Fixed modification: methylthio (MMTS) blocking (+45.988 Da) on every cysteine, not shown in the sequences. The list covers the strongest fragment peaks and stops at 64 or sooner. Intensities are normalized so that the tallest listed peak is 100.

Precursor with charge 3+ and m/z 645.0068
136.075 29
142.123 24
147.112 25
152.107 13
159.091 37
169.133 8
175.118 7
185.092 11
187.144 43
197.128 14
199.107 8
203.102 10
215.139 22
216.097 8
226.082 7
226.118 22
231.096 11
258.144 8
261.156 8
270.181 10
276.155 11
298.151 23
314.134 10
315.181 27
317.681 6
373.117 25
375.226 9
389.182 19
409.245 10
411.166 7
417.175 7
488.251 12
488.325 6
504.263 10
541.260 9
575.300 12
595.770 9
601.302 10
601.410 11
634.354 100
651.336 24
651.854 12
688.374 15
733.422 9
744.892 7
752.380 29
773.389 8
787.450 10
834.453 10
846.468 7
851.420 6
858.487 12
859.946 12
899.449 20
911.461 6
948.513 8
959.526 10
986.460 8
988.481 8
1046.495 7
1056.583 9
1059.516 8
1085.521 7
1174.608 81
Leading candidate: LTTEWKPESQVPQYVK (99%)
Modifications: none
Chemical formula: C89H137N21O27
Theoretical neutral mass: 1931.9993 Da
Error: -0.4 ppm
Protein: 5'-deoxynucleotidase YBR242W (YBR242W, P38331)
Taxon: Saccharomyces cerevisiae
Neutral mass: 1931.999 Da
Residues whose order the peaks leave open: L1-T2, T3-E4, P7-E8, S9-Q10, P12-Q13, Y14-V15
Explained peaks: 634.354 y(5); 1174.608 y(10); 187.144 a(2); 159.091 immonium W; 136.075 immonium Y; 315.181 internal-WK; 147.112 y(1); 215.139 b(2); 226.118 internal-PQ; 389.182 internal-PQY; 197.128 b(2)-H2O; 651.854 y(11)++; 859.946 y(14)++; 488.251 internal-VPQY; 231.096 internal-TE; 185.092 internal-TT-H2O; 409.245 y(3); 314.134 internal-PES; 203.102 internal-TT; 733.422 y(6); 541.260 internal-PESQV; 948.513 y(8); 216.097 internal-SQ; 744.892 y(12)++; 417.175 internal-TEW; 317.681 y(5)++; 851.420 y(14)-NH3++

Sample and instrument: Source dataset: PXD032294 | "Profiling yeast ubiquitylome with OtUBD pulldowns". Source organism: Saccharomyces cerevisiae. Experimental condition: material: whole cell lysate, affinity pulldown eluate; medium: YPD; time: mid-exponential phase. The digesting enzyme was trypsin. Mass spectrometer: Q Exactive.